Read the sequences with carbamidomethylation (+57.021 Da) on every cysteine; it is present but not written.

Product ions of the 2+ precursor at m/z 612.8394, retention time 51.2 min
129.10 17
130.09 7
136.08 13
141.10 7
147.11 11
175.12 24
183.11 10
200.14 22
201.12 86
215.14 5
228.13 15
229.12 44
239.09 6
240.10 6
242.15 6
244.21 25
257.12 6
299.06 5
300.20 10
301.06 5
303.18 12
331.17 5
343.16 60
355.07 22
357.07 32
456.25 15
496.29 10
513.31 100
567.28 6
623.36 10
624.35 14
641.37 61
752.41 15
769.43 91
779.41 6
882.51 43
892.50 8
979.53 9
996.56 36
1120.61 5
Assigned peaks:
513.31: y4
769.43: y6
201.12: a2
641.37: y5
343.16: b3
229.12: b2
882.51: y7
996.56: y8
175.12: y1
200.14: int LN-CO
752.41: y6-NH3
228.13: int LN
456.25: b4
624.35: y5-NH3
303.18: y2
496.29: y4-NH3
979.53: y8-NH3
257.12: int QQ
567.28: b5-NH3
242.15: int LQ
Ranked matches: {"DLNLQQPIQR": 0.99}
PTMs: none | Elemental formula: C52H89N17O17 | Monoisotopic mass: 1223.6622 Da | Share of listed intensity explained: 76% | Cleavages seen: 7 of 9 | Species: Entamoeba histolytica | Neutral mass: 1223.664 Da

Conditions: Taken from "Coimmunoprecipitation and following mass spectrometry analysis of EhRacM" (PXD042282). The sample was prepared from Entamoeba histolytica HM-1:IMSS. Experimental condition: strain: HM-1:IMSS; material: trophozoites; genotype: HA-EhRacM overexpression; treatment: DSP crosslinking; medium: BIS medium; extract: anti-HA co-immunoprecipitation eluate. Enzymatic digestion was performed using trypsin. The measurements were made on Orbitrap Fusion Lumos.